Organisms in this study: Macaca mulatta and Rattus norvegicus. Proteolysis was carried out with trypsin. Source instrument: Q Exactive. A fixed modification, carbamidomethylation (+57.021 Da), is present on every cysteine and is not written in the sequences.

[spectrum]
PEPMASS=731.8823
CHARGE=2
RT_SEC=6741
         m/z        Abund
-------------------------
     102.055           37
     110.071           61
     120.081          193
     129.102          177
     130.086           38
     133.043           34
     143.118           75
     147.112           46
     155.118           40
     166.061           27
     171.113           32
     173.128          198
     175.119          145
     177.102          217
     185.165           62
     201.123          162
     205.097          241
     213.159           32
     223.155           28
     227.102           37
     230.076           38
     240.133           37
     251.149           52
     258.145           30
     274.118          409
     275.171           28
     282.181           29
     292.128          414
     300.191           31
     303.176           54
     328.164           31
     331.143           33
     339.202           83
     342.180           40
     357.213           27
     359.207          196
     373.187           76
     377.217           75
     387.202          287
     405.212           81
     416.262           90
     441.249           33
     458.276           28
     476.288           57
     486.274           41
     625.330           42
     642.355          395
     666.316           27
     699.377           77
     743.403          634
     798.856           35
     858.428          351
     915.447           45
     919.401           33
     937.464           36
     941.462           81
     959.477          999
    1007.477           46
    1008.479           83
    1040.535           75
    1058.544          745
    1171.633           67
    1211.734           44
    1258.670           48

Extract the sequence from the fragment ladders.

The precursor's neutral mass is 1461.750 Da, given m/z 731.8823 and charge 2+.

Beginning at water plus a proton (19.018), read the y ions from the C-terminus:
y1 175.119: +156.101 = R
y2 303.176: +128.057 = Q
y3 416.262: +113.086 = L/I
y5 642.355: +226.093 = perhaps E + P (order unknown)
y6 743.403: +101.048 = T
y7 858.428: +115.025 = D
y8 959.477: +101.049 = T
y9 1058.544: +99.067 = V
y10 1171.633: +113.089 = L/I
y11 1258.670: +87.037 = S
The whole peptide (MH+) lies 204.09 above the last y ion, matching perhaps F + G (order unknown)

Reading from the N-terminal end, the b series starts at a proton (1.007):
b2 205.097: +204.090 = perhaps F + G (order unknown)
b3 292.128: +87.031 = S
b4 405.212: +113.084 = L/I

Reading, N- to C-terminus: (204.090 Da)SLVTDT(226.093 Da)LQR (unresolved stretches are given as masses). I and L are not distinguished.

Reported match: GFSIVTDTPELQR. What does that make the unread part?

GF accounts for the 204.090 gap (calc. 204.090).
PE accounts for the 226.093 gap (calc. 226.095).
The peptide's calculated mass is 1461.746 Da.

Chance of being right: 99%
What each peak is:
y1	175.119
y2	303.176
y3	416.262
y5	642.355
y6	743.403
y7	858.428
y8	959.477
y9	1058.544
y10	1171.633
y11	1258.670
b2	205.097
b3	292.128
b4	405.212
y5-NH3	625.330
y8-H2O	941.462
y9-H2O	1040.535
b3-H2O	274.118
b4-H2O	387.202
b5-H2O	486.274
a2	177.102
a4	377.217
SI-CO internal	173.128
IV-CO internal	185.165
SI internal	201.123
IV internal	213.159
PE internal	227.102
SIV-H2O internal	282.181
SIV internal	300.191
E immonium	102.055
F immonium	120.081